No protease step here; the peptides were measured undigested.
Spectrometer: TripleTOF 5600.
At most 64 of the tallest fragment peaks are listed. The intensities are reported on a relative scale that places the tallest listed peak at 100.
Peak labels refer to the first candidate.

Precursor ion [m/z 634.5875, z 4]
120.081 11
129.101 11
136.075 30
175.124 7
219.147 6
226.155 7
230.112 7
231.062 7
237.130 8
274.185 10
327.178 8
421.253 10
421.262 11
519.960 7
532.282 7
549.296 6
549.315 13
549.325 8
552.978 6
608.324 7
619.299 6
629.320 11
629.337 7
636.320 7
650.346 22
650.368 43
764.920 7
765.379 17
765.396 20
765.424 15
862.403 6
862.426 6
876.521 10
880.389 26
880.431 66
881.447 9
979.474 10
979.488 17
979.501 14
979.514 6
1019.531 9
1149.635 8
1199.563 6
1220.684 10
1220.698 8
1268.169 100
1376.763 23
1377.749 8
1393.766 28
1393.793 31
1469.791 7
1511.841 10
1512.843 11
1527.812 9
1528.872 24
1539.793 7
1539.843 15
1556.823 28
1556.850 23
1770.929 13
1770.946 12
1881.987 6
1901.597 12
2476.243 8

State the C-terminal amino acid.
Arginine, written R.

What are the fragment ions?
175.124 y1; 274.185 y2; 421.253 y3; 549.315 y4; 650.368 y5; 765.396 y6; 880.431 y7; 979.488 y8; 1199.563 y10; 327.178 b6^2; 1393.793 b13; 1556.850 b14; 1770.946 b16; 629.320 b17^3; 532.282 y4-17; 862.403 y7-18; 237.130 b2-17; 636.320 b6-17; 1149.635 b10-17; 1220.684 b11-17; 1376.763 b13-17; 1539.793 b14-17; 1528.872 a14; 1268.169 prec^2; 230.112 TQ internal; 231.062 DD internal; 120.081 immonium F; 136.075 immonium Y; 881.447 y7+i; 1377.749 b13-17+i

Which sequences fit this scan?
1) RPGRGEPRFIAVGYVDDTQFVR (0.99)

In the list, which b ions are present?
b6, b13, b14, b16 and b17.

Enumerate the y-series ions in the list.
y1, y2, y3, y4, y5, y6, y7, y8 and y10.

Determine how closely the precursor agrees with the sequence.
The calculated m/z comes out at 634.5858, for an error of +2.6 ppm.

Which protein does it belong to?
HLA class I histocompatibility antigen, A alpha chain (HLA-A, P04439), residues 38 to 59.